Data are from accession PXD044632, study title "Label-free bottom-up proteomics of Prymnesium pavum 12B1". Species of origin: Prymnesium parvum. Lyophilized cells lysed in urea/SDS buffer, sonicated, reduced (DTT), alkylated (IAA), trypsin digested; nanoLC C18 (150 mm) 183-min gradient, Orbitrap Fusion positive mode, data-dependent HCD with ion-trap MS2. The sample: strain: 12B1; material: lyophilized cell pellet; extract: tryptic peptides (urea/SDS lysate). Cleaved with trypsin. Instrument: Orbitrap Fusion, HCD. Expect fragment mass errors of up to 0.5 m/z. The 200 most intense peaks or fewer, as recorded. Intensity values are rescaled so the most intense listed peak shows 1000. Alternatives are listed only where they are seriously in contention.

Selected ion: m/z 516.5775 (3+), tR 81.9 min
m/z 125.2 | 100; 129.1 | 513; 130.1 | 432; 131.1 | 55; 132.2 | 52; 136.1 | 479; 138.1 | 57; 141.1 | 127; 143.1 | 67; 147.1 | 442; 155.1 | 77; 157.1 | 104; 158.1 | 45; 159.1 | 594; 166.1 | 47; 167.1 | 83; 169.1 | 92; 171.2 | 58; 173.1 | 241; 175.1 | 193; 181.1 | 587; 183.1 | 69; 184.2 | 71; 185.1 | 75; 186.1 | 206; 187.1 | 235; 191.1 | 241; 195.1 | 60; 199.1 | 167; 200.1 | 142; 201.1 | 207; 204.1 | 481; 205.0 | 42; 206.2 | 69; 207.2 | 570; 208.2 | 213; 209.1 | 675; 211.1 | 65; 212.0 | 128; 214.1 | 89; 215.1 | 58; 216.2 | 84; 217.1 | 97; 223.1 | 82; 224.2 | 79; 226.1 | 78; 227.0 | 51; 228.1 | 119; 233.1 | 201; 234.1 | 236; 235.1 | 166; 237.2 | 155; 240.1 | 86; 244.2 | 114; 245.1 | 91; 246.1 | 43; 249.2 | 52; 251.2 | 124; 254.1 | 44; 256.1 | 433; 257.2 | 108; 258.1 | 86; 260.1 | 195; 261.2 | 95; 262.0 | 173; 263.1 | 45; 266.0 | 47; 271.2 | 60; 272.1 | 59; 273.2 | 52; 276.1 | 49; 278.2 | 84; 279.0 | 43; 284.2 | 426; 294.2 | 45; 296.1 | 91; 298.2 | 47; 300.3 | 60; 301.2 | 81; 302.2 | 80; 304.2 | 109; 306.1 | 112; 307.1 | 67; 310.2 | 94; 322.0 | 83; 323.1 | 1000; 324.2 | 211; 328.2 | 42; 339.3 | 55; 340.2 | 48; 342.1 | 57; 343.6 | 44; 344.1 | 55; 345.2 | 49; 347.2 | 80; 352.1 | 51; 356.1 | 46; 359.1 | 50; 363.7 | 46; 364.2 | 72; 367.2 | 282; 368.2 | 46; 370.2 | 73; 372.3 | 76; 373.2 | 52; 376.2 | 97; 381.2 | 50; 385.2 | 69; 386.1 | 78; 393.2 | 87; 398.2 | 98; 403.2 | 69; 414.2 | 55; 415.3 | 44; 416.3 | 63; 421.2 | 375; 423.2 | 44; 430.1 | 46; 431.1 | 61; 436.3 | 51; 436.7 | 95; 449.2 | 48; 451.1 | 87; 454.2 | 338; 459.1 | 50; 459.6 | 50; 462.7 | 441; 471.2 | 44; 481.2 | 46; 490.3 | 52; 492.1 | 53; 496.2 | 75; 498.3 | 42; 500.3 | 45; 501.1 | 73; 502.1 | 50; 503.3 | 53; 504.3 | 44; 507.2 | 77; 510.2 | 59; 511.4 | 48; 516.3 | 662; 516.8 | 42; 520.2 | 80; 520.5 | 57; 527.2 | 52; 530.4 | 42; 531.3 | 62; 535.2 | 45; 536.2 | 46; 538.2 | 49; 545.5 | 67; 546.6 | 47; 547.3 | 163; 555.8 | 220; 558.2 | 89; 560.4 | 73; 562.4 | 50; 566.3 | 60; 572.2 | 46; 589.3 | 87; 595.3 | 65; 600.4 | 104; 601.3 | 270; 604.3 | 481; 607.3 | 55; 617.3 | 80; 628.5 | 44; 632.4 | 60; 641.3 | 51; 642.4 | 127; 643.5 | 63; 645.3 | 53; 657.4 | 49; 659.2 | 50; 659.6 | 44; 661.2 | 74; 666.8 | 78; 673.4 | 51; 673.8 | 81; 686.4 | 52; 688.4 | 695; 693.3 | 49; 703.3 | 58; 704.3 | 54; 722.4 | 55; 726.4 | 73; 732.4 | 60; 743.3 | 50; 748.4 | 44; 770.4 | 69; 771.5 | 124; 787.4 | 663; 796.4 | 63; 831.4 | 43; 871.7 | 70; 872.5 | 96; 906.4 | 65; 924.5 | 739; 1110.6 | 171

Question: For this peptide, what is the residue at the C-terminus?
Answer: K, lysine.

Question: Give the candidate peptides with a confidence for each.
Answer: EPNPWHVSFSYGK
Estimated probability: 0.99

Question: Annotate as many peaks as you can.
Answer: b3-H2O 323.1; y8 924.5; y6 688.4; b2-H2O 209.1; y7 787.4; immonium W 159.1; y1-H2O 129.1; y2 204.1; y10 2+ 604.3; immonium Y 136.1; y1 147.1; y8 2+ 462.7; y4 454.2; y3 367.2; y5 601.3; y2-NH3 187.1; y9 2+ 555.8; y2-H2O 186.1; y9 1110.6; a2 199.1; y5 2+ 301.2; y3 M+1 368.2

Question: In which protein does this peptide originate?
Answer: fructose-bisphosphate aldolase (AB1Y20_017193, A0AB34IAX9), residues 309 to 321.

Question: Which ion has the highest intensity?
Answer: The peak at m/z 323.1 comes from b3-H2O, that is, the first 3 residues (EPN), charge 1+ after loss of water.

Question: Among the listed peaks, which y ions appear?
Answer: y1, y2, y3, y4, y5, y6, y7, y8, y9 and y10.

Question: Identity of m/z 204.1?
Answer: The peak at m/z 204.1 is the ion y2, which here means the last 2 residues (GK), charge 1+.